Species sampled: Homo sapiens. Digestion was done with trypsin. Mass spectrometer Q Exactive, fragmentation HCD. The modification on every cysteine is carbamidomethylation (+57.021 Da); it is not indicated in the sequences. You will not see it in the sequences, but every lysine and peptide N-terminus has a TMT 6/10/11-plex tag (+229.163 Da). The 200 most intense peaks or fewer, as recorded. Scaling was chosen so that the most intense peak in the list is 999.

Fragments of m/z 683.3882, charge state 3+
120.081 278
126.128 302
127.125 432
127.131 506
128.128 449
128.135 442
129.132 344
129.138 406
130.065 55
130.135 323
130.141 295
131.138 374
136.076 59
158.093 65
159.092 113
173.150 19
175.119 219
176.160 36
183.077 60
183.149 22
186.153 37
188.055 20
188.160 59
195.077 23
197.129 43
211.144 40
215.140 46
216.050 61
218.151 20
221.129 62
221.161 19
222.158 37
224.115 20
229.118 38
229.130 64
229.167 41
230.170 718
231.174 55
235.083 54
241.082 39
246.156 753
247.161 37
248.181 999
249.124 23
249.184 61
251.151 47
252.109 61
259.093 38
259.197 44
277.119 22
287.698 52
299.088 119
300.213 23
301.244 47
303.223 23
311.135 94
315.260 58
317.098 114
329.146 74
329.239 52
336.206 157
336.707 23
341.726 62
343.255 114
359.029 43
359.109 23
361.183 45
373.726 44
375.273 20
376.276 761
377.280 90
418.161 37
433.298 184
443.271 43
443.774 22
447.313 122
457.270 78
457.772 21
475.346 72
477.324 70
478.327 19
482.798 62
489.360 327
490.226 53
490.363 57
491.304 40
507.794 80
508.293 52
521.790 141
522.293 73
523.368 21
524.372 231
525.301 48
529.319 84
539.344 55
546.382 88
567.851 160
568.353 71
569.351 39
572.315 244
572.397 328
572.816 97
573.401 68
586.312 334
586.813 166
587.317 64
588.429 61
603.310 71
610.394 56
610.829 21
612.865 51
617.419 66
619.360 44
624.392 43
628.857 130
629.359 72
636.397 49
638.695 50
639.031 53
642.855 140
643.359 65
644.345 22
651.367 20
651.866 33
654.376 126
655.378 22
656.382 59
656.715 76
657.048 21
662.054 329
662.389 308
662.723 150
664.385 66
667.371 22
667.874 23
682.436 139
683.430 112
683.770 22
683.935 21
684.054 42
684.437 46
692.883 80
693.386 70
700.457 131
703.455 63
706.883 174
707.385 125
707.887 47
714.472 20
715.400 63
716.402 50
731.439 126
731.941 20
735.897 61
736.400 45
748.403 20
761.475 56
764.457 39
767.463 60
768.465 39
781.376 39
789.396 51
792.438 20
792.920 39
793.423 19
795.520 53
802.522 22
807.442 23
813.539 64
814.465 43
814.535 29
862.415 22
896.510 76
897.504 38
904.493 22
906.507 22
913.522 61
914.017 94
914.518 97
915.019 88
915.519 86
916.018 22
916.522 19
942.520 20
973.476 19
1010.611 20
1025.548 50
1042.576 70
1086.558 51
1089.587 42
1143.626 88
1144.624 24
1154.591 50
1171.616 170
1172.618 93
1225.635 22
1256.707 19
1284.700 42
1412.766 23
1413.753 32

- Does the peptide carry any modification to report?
  Yes. What should be reported: oxidation on M11.

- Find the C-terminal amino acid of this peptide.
  K = lysine.

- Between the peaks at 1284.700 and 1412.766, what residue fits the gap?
  The gap amounts to 128.066; the matching residue is glutamine (Q) at residue mass 128.059.

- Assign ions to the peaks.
  376.28 -> y1, 489.36 -> y2, 636.40 -> y3, 764.46 -> y4, 336.21 -> b4^2, 457.27 -> b6^2, 1042.58 -> b7, 521.79 -> b7^2, 1171.62 -> b8, 586.31 -> b8^2, 1284.70 -> b9, 642.86 -> b9^2, 1412.77 -> b10, 706.88 -> b10^2, 572.40 -> y3-64, 700.46 -> y4-64, 813.54 -> y5-64, 654.38 -> b4-17, 767.46 -> b5-17, 896.51 -> b6-17, 1025.55 -> b7-17, 1154.59 -> b8-17, 259.20 -> a1, 1143.63 -> a8, 1256.71 -> a9, 662.05 -> parent-64^3, 230.17 -> whole tag, 126.13 -> reporter, 127.13 -> reporter, 127.13 -> reporter, 128.13 -> reporter, 128.14 -> reporter, 129.13 -> reporter, 129.14 -> reporter, 130.14 -> reporter, 130.14 -> reporter, 131.14 -> reporter, 231.17 -> whole tag 13C, 336.71 -> b4^2 13C, 377.28 -> y1 13C, 457.77 -> b6^2 13C, 490.36 -> y2 13C, 522.29 -> b7^2 13C, 573.40 -> y3-64 13C, 586.81 -> b8^2 13C, 587.32 -> b8^2 13C2, 643.36 -> b9^2 13C, 655.38 -> b4-17 13C, 662.39 -> parent-64^3 13C, 662.72 -> parent-64^3 13C2, 707.39 -> b10^2 13C, 707.89 -> b10^2 13C2, 768.47 -> b5-17 13C, 1144.62 -> a8 13C, 1172.62 -> b8 13C

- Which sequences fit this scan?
  GLRDLEEEIQM[Oxidation]LK, probability 0.99

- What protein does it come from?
  ELKS/Rab6-interacting/CAST family member 1 (ERC1, Q8IUD2), residues 397 to 409.

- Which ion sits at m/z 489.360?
  The peak at m/z 489.360 is y2: the last 2 residues (LK), charge 1+.

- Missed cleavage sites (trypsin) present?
  Missed after R3; count 1.

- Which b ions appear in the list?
  b4, b6, b7, b8, b9 and b10.